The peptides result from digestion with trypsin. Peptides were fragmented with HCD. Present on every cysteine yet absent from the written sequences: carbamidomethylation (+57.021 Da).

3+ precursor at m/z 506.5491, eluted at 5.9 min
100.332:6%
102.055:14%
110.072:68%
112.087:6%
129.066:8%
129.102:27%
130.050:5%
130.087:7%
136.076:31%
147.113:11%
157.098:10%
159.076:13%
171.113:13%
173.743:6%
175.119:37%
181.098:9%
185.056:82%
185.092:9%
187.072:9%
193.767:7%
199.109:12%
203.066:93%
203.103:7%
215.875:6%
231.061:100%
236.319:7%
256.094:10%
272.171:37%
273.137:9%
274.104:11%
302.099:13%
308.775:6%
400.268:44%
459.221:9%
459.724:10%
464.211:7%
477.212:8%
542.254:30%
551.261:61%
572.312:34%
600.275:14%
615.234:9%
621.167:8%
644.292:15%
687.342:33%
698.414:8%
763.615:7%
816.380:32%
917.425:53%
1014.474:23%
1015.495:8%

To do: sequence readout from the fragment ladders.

The neutral mass calculated from the precursor m/z 506.5491 and charge 3+ is 1516.625 Da.

The y ions, taken from the C-terminus, build up from water plus a proton (19.018):
y1 175.119: +156.101 = R
y2 272.171: +97.052 = P
y3 400.268: +128.097 = K
y5 572.312: +172.044 = perhaps D + G (order unknown)
y6 687.342: +115.030 = D
y7 816.380: +129.038 = E
y8 917.425: +101.045 = T
y9 1014.474: +97.049 = P
End of the y ladder to MH+: 503.16 = a stretch that the mass alone does not identify

b ladder, starting at 1.007 for a proton, read from the N-terminus:
b2 231.061: +230.054 = tentatively D + D
b3 302.099: +71.038 = A

Across the two ladders, b 302.099 to the complement of y 1014.474: 202.07 = perhaps A + M, or D + S (order unknown)

From these steps alone: [230.054 Da]A[202.07 Da]PTED[172.044 Da]KPR.

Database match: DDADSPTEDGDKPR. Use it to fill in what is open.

230.054 = DD (calculated 230.054)
202.07 = DS (calculated 202.059)
172.044 = GD (calculated 172.048)
Whole peptide: calculated 1516.628 Da, measured 1516.625.

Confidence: 99%
Assigned peaks:
| m/z | ion |
|---|---|
| 175.119 | y1 +R |
| 272.171 | y2 +P |
| 400.268 | y3 +K |
| 572.312 | y5 +GD |
| 687.342 | y6 +D |
| 816.380 | y7 +E |
| 917.425 | y8 +T |
| 459.221 | y8²⁺ |
| 1014.474 | y9 +P |
| 551.261 | y10²⁺ +S |
| 644.292 | y12²⁺ +AD |
| 231.061 | b2 +DD |
| 302.099 | b3 +A |
| 542.254 | y10-H2O²⁺ |
| 615.234 | b12-NH3²⁺ |
| 203.066 | a2 |
| 274.104 | a3 |
| 157.098 | int(SP-CO) |
| 159.076 | int(DA-CO) |
| 171.113 | int(PT-CO) |
| 181.098 | int(PT-H2O) |
| 185.092 | int(SP) |
| 187.072 | int(DA) |
| 199.109 | int(PT) |
| 102.055 | imm(E) |
| 112.087 | imm(R-NH3) |
| 459.724 | y8²⁺ M+1 |